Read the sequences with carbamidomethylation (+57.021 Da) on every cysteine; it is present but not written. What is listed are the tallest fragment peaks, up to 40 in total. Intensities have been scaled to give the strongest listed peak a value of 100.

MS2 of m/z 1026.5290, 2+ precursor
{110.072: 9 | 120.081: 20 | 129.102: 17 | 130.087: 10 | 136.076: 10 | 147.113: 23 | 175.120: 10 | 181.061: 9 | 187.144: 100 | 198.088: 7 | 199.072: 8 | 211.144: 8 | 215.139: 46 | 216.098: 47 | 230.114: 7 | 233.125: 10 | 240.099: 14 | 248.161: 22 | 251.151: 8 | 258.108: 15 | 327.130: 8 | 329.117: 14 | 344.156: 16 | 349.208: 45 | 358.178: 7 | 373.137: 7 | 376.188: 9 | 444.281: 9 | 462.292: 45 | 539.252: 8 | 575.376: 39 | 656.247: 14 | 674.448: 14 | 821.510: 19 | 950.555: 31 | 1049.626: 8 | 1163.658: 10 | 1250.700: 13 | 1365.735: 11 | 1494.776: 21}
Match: TISQQEDSNVEFVILTTK, 0.99
Chemical formula: C89H146N22O33 | Monoisotopic mass: 2051.0423 Da | Mass error: +0.6 ppm | Share of listed intensity explained: 84% | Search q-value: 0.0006 | Stretches of unproven order: T1-I2, S3-Q5
Ions assigned:
187.144 → a2
216.098 → SQ internal
215.139 → b2
462.292 → y4
349.208 → y3
575.376 → y5
950.555 → y8
147.113 → y1
248.161 → y2
1494.776 → y13
120.081 → immonium F
821.510 → y7
129.102 → y1-H2O
344.156 → SQQ internal
258.108 → QE internal
674.448 → y6
240.099 → QE-H2O internal
1250.700 → y11
1365.735 → y12
1163.658 → y10
130.087 → y1-NH3
444.281 → y4-H2O
376.188 → VEF internal
1049.626 → y9
358.178 → VEF-H2O internal
198.088 → SQ-H2O internal
373.137 → QED internal
230.114 → QE-CO internal

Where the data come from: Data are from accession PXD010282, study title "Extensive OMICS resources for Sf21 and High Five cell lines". Species in the dataset: Spodoptera frugiperda and Trichoplusia ni. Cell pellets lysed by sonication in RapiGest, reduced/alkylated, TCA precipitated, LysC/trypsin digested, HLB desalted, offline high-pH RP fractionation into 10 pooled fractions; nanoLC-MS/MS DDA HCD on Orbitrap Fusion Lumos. Conditions of this sample: strain: Sf21; material: cells; extract: tryptic peptides, high pH reversed-phase prefractionated; method: MaxQuant Andromeda peak list, HCD FTMS. Protease for the digest: trypsin. Fragment peaks have been charge-reduced to 1+ wherever their charge could be determined.